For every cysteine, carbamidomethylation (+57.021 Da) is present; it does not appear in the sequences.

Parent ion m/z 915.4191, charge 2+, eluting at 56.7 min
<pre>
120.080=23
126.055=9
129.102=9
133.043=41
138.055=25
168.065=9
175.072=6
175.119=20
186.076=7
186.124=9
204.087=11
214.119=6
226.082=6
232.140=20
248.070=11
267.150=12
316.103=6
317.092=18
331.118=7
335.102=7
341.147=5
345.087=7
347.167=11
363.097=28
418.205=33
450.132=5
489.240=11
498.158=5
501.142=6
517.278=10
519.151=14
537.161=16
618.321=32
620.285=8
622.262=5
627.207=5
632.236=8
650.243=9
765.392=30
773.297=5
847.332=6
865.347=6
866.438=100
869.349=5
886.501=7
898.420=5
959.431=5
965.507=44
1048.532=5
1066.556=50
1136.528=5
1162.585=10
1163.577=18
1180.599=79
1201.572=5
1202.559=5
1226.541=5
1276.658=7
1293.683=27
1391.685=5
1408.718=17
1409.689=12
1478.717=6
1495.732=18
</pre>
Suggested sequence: SSCSDLNTVTFTVNER
Match probability: 0.99
Not ruled out: none found
PTMs: only the fixed ones | Error: -1.4 ppm | Cleavages seen: 13 of 15 | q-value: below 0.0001 | Order not fixed by the main ion series: N14-E15
Fragment assignments:
* 120.080 = imm F
* 133.043 = imm C(cam)
* 175.072 = b2
* 175.119 = y1
* 186.124 = internal-VN-CO
* 214.119 = internal-VN
* 248.070 = internal-SC
* 317.092 = b3-H2O
* 335.102 = b3
* 345.087 = internal-CSD-H2O
* 363.097 = internal-CSD
* 418.205 = y3
* 450.132 = internal-SCSD
* 517.278 = y4
* 519.151 = b5-H2O
* 537.161 = b5
* 618.321 = y5
* 632.236 = b6-H2O
* 650.243 = b6
* 765.392 = y6
* 847.332 = b8-H2O
* 865.347 = b8
* 866.438 = y7
* 965.507 = y8
* 1066.556 = y9
* 1162.585 = y10-H2O
* 1163.577 = y10-NH3
* 1180.599 = y10
* 1276.658 = y11-NH3
* 1293.683 = y11
* 1391.685 = y12-NH3
* 1408.718 = y12
* 1478.717 = y13-NH3
* 1495.732 = y13

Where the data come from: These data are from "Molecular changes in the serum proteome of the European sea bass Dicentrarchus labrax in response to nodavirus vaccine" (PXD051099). The origin of the sample is Dicentrarchus labrax. The sample: material: blood serum. The proteins were cleaved with trypsin. Measured on Orbitrap Exploris 480.